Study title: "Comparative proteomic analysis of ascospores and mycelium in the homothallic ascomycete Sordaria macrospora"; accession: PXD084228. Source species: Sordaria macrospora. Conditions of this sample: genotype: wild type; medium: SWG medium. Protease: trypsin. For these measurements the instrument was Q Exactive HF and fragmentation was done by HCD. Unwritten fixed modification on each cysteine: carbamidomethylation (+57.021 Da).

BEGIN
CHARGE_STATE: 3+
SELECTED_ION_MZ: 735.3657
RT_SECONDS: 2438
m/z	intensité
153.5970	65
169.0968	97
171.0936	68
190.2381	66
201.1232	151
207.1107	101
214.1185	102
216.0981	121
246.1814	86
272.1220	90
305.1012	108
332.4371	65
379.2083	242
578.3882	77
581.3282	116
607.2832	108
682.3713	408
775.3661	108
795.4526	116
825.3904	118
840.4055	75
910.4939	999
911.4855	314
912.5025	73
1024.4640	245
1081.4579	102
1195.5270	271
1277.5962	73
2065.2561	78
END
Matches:
* GGVQSIHDTENGVDITTSFVK (confidence 90%)
Mods: none | Share of listed intensity explained: 60% | Protein's organism: Sordaria macrospora
What each peak is: 246.1814 -> y2 | 581.3282 -> y5 | 682.3713 -> y6 | 795.4526 -> y7 | 910.4939 -> y8 | 214.1185 -> b3 | 1024.4640 -> b10 | 1195.5270 -> b12 | 1277.5962 -> b13-17 | 201.1232 -> internal SI | 216.0981 -> internal QS | 272.1220 -> internal GVD